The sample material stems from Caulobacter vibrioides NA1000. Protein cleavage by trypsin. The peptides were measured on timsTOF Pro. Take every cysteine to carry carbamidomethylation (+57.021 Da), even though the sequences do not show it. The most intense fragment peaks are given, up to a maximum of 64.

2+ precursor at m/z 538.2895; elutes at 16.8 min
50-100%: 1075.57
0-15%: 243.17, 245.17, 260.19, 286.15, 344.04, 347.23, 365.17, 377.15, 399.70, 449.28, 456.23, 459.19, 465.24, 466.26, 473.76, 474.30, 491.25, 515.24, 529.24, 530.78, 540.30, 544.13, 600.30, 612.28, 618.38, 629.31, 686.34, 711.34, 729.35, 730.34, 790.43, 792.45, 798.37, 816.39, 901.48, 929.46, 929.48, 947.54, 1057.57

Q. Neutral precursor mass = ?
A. Taking the proton mass 1.00728 off the m/z and then multiplying by 2 gives 1074.564 Da.

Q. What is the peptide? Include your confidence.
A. ERGDAVTSLK (0.99)

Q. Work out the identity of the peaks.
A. y2 at 260.19 | y3 at 347.23 | y6 at 618.38 | y8 at 790.43 | y9++ at 473.76 | b2 at 286.15 | b5 at 529.24 | b7 at 729.35 | b7++ at 365.17 | b8 at 816.39 | b9 at 929.46 | b9++ at 465.24 | y2-NH3 at 243.17 | b7-H2O at 711.34 | b8-H2O at 798.37 | b8-H2O++ at 399.70 | b9-H2O++ at 456.23 | precursor at 1075.57

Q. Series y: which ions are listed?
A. y2, y3, y6, y8 and y9.

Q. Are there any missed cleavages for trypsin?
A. 1 in total, after R2.